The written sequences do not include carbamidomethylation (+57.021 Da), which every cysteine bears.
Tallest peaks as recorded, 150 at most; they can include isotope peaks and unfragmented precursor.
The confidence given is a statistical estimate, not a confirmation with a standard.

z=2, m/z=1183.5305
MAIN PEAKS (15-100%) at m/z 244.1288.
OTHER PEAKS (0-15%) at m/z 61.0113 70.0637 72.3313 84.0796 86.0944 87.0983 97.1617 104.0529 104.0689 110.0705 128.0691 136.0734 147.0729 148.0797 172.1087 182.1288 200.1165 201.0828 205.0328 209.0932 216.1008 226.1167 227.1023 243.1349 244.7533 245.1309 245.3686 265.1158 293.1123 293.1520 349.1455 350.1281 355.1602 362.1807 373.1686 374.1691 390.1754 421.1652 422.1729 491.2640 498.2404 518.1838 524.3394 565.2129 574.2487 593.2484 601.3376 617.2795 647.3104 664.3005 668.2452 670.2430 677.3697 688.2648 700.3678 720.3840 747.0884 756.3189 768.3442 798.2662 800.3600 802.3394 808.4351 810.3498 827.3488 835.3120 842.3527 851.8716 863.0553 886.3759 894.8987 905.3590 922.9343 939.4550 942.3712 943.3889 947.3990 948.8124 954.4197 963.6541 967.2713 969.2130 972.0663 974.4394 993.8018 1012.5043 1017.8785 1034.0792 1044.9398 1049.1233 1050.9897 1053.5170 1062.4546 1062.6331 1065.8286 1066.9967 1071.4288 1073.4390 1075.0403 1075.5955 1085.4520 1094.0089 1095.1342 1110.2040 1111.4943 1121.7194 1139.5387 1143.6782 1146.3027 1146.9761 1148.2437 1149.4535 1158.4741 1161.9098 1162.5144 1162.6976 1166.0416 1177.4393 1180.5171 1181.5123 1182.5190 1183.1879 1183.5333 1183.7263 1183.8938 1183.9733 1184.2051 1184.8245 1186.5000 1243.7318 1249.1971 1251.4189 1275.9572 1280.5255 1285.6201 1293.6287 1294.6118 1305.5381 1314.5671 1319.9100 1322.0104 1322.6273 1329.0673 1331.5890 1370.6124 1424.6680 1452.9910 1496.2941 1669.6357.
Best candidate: [+43.0058]-EAMKSDIFSQLMDYAGYEPQ, probability 30% / EAMK[+43.0058]SDIFSQLMDYAGYEPQ, probability 5%
These differ only in where the modification sits.
Labelled peaks (top candidate): 70.0637 immonium P | 84.0796 immonium K-NH3 | 86.0944 immonium L/I | 104.0529 immonium M | 136.0734 immonium Y | 147.0729 y1 | 216.1008 a2 | 226.1167 y2-H2O | 227.1023 y2-NH3 | 244.1288 y2 | 245.1309 int. LM | 265.1158 int. YE-CO | 293.1123 int. YE | 355.1602 y3-H2O | 373.1686 y3 | 374.1691 y3 M+1 | 593.2484 y5 | 647.3104 b11++ | 664.3005 y6 | 688.2648 b6-NH3 | 800.3600 b7-H2O | 827.3488 y7 | 851.8716 b14++ | 942.3712 y8 | 1073.4390 y9 | 1162.5144 b10-H2O | 1180.5171 b10 | 1181.5123 b10 M+1 | 1182.5190 b10 M+2 | 1186.5000 y10 | 1293.6287 b11 | 1314.5671 y11 | 1424.6680 b12

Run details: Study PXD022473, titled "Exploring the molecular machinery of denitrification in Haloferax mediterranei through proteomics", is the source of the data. The sample under study is from Haloferax mediterranei ATCC 33500. Sample details: strain: R-4 (ATCC 33500); material: membrane fraction (detergent micelles); genotype: wild type; treatment: anaerobic with 50 mM nitrate (denitrifying); time: 6 days anaerobic incubation; medium: 20% salt water with 0.5% yeast extract; extract: Triton X-100 solubilised membrane proteins; method: reversed-phase peptide LC, positive ESI QTOF, Auto MS/MS. Cleaved with trypsin. Fragmentation used: CID.